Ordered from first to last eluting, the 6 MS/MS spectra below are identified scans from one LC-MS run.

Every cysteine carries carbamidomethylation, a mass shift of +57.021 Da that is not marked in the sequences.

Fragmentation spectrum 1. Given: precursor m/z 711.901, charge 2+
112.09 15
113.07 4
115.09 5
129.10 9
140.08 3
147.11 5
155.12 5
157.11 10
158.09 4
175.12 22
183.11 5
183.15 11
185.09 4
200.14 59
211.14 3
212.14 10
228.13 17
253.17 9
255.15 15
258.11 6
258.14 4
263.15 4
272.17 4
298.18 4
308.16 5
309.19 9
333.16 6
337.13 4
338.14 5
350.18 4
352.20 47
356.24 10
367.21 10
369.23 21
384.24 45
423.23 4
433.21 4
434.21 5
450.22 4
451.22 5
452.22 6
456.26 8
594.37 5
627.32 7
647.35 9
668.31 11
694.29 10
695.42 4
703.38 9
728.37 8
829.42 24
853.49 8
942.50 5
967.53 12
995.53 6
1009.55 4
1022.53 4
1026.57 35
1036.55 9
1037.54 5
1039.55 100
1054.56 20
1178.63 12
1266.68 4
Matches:
1. NIRPITTGNSPPR | 99%
Share of listed intensity explained: 76%; Protein match: Replication protein A 70 kDa DNA-binding subunit (RPA1, P27694); Taxon: Homo sapiens
Peak identities: 1039.55 (y(10)); 200.14 (a(2)); 352.20 (y(3)-NH3); 384.24 (b(3)); 1026.57 (a(10)); 829.42 (y(8)); 175.12 (y(1)); 369.23 (y(3)); 1054.56 (b(10)); 228.13 (b(2)); 255.15 (y(2)-NH3); 112.09 (immonium R-NH3); 1178.63 (y(11)-NH3); 967.53 (b(9)); 183.15 (PI-CO internal); 356.24 (a(3)); 367.21 (b(3)-NH3); 157.11 (y(1)-H2O); 1036.55 (b(10)-H2O); 703.38 (precursor-NH3^2); 728.37 (y(7)); 853.49 (b(8)); 456.26 (y(4)); 627.32 (y(6)); 942.50 (y(9)); 594.37 (b(5)); 1037.54 (b(10)-NH3); 185.09 (SP internal); 1022.53 (y(10)-NH3); 695.42 (b(6)); 158.09 (y(1)-NH3); 272.17 (y(2)); 211.14 (PI internal)

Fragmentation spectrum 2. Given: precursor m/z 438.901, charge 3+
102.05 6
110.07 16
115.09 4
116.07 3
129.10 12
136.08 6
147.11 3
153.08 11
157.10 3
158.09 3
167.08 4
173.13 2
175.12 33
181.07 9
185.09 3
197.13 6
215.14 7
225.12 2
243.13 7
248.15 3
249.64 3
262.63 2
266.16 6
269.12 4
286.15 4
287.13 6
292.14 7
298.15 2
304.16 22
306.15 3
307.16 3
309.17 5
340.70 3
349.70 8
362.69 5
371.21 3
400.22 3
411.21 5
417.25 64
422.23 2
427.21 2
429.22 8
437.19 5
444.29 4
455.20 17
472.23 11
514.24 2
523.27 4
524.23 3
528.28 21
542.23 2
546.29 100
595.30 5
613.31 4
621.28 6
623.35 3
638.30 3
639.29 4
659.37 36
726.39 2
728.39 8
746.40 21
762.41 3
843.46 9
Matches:
1. (+43.01)-HKYPSLELER | 99%
Share of listed intensity explained: 77%; Protein match: Heterochromatin protein 1-binding protein 3 (HP1BP3, Q5SSJ5); Taxon: Homo sapiens
Peak identities: 546.29 (y(4)); 417.25 (y(3)); 659.37 (y(5)); 175.12 (y(1)); 304.16 (y(2)); 528.28 (y(4)-H2O); 746.40 (y(6)); 455.20 (b(3)-NH3); 110.07 (immonium H); 153.08 (a(1)); 472.23 (b(3)); 181.07 (b(1)); 843.46 (y(7)); 728.39 (y(6)-H2O); 243.13 (LE internal); 292.14 (b(2)-NH3); 215.14 (LE-CO internal); 102.05 (immonium E); 136.08 (immonium Y); 287.13 (y(2)-NH3); 309.17 (b(2)); 639.29 (b(5)-NH3); 167.08 (PS-H2O internal); 286.15 (y(2)-H2O); 185.09 (PS internal); 158.09 (y(1)-NH3); 157.10 (PS-CO internal); 400.22 (y(3)-NH3); 638.30 (b(5)-H2O); 225.12 (LE-H2O internal); 422.23 (y(7)^2)

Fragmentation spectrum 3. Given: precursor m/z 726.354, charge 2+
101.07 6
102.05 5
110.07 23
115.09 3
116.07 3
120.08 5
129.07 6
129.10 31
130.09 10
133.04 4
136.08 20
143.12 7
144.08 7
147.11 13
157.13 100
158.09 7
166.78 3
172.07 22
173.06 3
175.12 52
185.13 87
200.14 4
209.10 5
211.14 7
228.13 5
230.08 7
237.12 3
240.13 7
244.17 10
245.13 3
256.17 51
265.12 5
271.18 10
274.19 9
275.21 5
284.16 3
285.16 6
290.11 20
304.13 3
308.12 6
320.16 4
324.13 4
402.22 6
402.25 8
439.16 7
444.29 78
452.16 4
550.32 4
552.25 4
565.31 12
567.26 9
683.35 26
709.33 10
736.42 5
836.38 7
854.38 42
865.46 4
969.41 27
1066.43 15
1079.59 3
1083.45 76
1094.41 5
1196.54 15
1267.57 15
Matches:
1. (+43.01)-LVINDECYQVR | 99%
Share of listed intensity explained: 40%; Protein match: Sister chromatid cohesion protein PDS5 homolog A (PDS5A, Q29RF7); Taxon: Homo sapiens
Peak identities: 1083.45 (y(8)); 175.12 (y(1)); 256.17 (b(2)); 854.38 (y(6)); 129.10 (a(1)); 969.41 (y(7)); 136.08 (immonium Y); 1196.54 (y(9)); 1066.43 (y(8)-NH3); 565.31 (y(4)); 274.19 (y(2)); 402.25 (y(3)); 836.38 (y(6)-H2O); 158.09 (y(1)-NH3); 101.07 (immonium Q); 102.05 (immonium E); 452.16 (CYQ internal); 133.04 (immonium C(cam))

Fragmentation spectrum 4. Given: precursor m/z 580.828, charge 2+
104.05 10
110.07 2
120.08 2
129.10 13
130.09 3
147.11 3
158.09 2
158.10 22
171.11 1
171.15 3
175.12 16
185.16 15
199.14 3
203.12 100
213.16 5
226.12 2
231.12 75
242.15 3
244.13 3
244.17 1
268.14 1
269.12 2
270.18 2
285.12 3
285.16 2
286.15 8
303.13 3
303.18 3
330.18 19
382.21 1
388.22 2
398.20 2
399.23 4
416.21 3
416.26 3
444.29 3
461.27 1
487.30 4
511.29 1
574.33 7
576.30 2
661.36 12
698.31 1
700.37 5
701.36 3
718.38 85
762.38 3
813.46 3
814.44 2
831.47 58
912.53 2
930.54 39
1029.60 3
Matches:
1. MVVLGSSALQR | 99%
Share of listed intensity explained: 86%; Protein match: NADH-ubiquinone oxidoreductase 75 kDa subunit, mitochondrial (NDUFS1, P28331); Taxon: Homo sapiens
Peak identities: 203.12 (a(2)); 718.38 (y(7)); 231.12 (b(2)); 831.47 (y(8)); 930.54 (y(9)); 330.18 (b(3)); 175.12 (y(1)); 185.16 (VL-CO internal); 661.36 (y(6)); 104.05 (immonium M); 286.15 (y(2)-NH3); 574.33 (y(5)); 213.16 (VL internal); 700.37 (y(7)-H2O); 487.30 (y(4)); 399.23 (y(3)-NH3); 1029.60 (y(10)); 199.14 (VV internal); 171.15 (VV-CO internal); 303.13 (GSSA internal); 303.18 (y(2)); 813.46 (y(8)-H2O); 416.26 (y(3)); 701.36 (y(7)-NH3); 242.15 (LQ internal); 912.53 (y(9)-H2O); 158.09 (y(1)-NH3); 814.44 (y(8)-NH3); 270.18 (VLG internal); 171.11 (LG internal)

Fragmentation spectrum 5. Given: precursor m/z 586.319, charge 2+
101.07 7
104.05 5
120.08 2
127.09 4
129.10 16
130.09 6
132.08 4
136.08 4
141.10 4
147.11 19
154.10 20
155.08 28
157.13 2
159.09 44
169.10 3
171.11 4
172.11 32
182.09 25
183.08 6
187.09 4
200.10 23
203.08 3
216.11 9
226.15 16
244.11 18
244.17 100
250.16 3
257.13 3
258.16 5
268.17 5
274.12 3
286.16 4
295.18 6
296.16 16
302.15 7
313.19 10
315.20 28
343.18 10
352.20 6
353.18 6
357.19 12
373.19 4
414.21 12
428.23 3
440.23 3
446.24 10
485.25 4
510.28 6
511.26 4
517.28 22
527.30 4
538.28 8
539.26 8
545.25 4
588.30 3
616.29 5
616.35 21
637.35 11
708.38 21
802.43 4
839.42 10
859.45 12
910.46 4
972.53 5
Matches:
1. QALGWVAMAPK | 99%
Share of listed intensity explained: 84%; Protein match: Adenylyl cyclase-associated protein 1 (CAP1, Q01518); Taxon: Homo sapiens
Peak identities: 244.17 (y(2)); 159.09 (immonium W); 172.11 (a(2)); 315.20 (y(3)); 182.09 (b(2)-H2O); 200.10 (b(2)); 517.28 (y(5)); 708.38 (b(7)-H2O); 616.35 (y(6)); 147.11 (y(1)); 244.11 (GW internal); 296.16 (b(3)-NH3); 226.15 (y(2)-H2O); 129.10 (y(1)-H2O); 859.45 (y(8)); 414.21 (GWVA internal); 357.19 (LGW internal); 637.35 (b(6)-H2O); 839.42 (b(8)-H2O); 343.18 (GWV internal); 446.24 (y(4)); 313.19 (b(3)); 216.11 (GW-CO internal); 539.26 (b(5)-NH3); 538.28 (b(5)-H2O); 302.15 (VAM internal); 101.07 (a(1)); 183.08 (b(2)-NH3); 130.09 (y(1)-NH3); 353.18 (b(4)-NH3); 352.20 (b(4)-H2O); 295.18 (b(3)-H2O); 258.16 (WV-CO internal); 104.05 (immonium M); 972.53 (y(9)); 802.43 (y(7)); 373.19 (VAMA internal); 171.11 (LG internal); 141.10 (AP-CO internal); 910.46 (b(9)-H2O); 286.16 (WV internal); 169.10 (AP internal); 428.23 (y(4)-H2O); 203.08 (AM internal); 274.12 (AMA internal)

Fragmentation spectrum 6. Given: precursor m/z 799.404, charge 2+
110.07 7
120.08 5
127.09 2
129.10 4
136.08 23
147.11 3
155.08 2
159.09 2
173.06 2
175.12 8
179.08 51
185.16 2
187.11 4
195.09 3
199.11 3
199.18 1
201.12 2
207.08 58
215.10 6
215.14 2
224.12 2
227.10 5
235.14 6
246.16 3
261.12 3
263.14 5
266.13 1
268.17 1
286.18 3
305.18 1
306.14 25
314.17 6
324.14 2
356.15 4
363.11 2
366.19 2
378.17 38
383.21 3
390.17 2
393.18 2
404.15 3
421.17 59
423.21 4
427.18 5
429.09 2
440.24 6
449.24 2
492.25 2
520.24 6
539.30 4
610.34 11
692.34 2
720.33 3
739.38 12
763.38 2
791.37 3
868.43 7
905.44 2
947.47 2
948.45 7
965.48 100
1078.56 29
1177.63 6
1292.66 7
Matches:
1. (+43.01)-YVDVLPEEAVGHAR | 99%
Share of listed intensity explained: 81%; Protein match: SAM and SH3 domain-containing protein 3 (SASH3, O75995); Taxon: Homo sapiens
Peak identities: 965.48 (y(9)); 421.17 (b(3)); 207.08 (b(1)); 179.08 (a(1)); 1078.56 (y(10)); 306.14 (b(2)); 136.08 (immonium Y); 739.38 (y(7)); 610.34 (y(6)); 175.12 (y(1)); 110.07 (immonium H); 1292.66 (y(12)); 948.45 (y(9)-NH3); 868.43 (y(8)); 1177.63 (y(11)); 314.17 (VDV internal); 520.24 (b(4)); 215.10 (VD internal); 440.24 (y(4)); 427.18 (PEEA internal); 227.10 (PE internal); 423.21 (y(4)-NH3); 187.11 (VD-CO internal); 539.30 (y(5)); 356.15 (PEE internal); 195.09 (GH internal); 246.16 (y(2)); 383.21 (y(3)); 199.11 (PE-CO internal); 947.47 (y(9)-H2O); 366.19 (y(3)-NH3); 393.18 (a(3)); 492.25 (a(4)); 266.13 (GHA internal)

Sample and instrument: Taxonomy: Homo sapiens. Sample details: clinical group: histologically normal; time: adult; material: CD4+ T cells; extract: basic reversed-phase peptide fractionation; method: basic reversed-phase fractionation, LTQ Orbitrap Velos; fraction: 14. Peptide fragmentation: HCD.